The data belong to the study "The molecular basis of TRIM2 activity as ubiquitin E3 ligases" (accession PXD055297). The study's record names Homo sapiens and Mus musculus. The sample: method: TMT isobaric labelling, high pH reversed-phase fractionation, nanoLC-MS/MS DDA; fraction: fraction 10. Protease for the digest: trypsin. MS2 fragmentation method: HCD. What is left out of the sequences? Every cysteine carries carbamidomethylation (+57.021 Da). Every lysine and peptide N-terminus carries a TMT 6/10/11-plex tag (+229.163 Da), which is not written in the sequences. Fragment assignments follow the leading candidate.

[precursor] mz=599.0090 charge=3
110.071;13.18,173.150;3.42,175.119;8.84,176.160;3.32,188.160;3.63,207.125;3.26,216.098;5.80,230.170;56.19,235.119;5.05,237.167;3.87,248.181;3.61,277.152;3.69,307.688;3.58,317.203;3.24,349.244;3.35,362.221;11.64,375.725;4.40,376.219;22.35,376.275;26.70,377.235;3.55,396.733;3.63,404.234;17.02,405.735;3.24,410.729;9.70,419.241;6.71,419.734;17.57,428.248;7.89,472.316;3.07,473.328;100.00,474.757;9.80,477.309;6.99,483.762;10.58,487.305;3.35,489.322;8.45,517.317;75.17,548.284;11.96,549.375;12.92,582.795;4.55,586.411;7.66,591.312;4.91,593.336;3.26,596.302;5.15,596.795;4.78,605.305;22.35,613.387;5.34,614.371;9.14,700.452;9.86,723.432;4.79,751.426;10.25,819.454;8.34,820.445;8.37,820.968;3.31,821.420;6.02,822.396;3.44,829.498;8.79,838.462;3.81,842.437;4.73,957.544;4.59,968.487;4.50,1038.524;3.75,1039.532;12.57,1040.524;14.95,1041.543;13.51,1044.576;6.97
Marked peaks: 376.28: y1; 473.33: y2; 237.17: y2++; 586.41: y3; 700.45: y4; 829.50: y5; 317.20: b1; 404.23: b2; 517.32: b3; 614.37: b4; 751.43: b5; 376.22: b5++; 838.46: b6; 419.73: b6++; 483.76: b7++; 548.28: b8++; 605.31: b9++; 820.45: b6-H2O; 410.73: b6-H2O++; 474.76: b7-H2O++; 596.30: b9-H2O++; 596.80: b9-NH3++; 489.32: a3; 723.43: a5; 593.34: precursor-NH3+++; 207.13: internal PH-CO; 216.10: internal SQ; 235.12: internal PH; 110.07: Imm-H; 230.17: tag ion
Shortlist:
* SSLPHSQENLPK, 99%
Calculated mass: 1794.0041 Da
Explained intensity: 71%
Bonds covered: 11 of 11
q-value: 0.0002
From protein: Interferon regulatory factor 3 (Irf3, P70671)
Residues: 130-141
Species: Mus musculus